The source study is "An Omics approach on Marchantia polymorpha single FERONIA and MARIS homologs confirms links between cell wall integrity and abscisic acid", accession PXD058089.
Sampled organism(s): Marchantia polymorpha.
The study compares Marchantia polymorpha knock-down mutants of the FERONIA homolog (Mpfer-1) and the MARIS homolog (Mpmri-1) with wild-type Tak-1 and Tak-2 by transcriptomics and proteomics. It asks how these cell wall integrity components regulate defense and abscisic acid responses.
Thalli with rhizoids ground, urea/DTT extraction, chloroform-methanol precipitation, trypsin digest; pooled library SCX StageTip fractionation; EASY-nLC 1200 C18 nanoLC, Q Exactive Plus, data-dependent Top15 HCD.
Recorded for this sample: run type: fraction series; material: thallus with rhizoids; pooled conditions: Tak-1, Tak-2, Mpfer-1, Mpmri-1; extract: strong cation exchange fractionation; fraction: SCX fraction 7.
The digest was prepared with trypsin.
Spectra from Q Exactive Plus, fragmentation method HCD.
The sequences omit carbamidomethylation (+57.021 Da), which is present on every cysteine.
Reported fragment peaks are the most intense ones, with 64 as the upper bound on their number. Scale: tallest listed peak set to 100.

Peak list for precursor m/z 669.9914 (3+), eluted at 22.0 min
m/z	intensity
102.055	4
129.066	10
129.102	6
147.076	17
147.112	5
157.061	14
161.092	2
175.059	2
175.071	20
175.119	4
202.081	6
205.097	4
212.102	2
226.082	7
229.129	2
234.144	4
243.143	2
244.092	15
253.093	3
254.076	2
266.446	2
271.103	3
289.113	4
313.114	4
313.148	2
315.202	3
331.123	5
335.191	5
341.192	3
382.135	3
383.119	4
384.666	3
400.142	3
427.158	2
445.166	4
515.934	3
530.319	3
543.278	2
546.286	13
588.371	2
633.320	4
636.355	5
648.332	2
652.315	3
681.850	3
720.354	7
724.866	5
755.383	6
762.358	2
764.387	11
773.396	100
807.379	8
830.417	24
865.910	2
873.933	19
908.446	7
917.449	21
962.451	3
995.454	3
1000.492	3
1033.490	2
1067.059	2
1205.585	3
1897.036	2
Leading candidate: SSSSNPSRPLSTSSSPNTSK [confident]
PTMs: none
Theoretical neutral mass: 2006.9505 Da
Error: +0.9 ppm
Bonds covered: 13 of 19
Protein match: RNA-binding S4 domain-containing protein (AXG93_522s1040, A0A176VVI9)
Position in protein: 135-154
Taxon: Marchantia polymorpha
Neutral mass: 2006.952 Da
Peak identities: 129.102 = y1-H2O | 147.076 = a2 | 147.112 = y1 | 157.061 = b2-H2O | 175.071 = b2 | 202.081 = int. SN | 212.102 = int. NP | 234.144 = y2 | 244.092 = b3-H2O | 271.103 = int. SSN-H2O | 289.113 = int. SSN | 313.148 = int. PNT | 331.123 = b4-H2O | 335.191 = y3 | 341.192 = int. PSR | 445.166 = b5-H2O | 546.286 = y5 | 633.320 = y6 | 720.354 = y7 | 724.866 = y14²⁺ | 764.387 = y15-H2O²⁺ | 773.396 = y15²⁺ | 807.379 = y8 | 830.417 = y16²⁺ | 873.933 = y17²⁺ | 917.449 = y18²⁺ | 995.454 = y10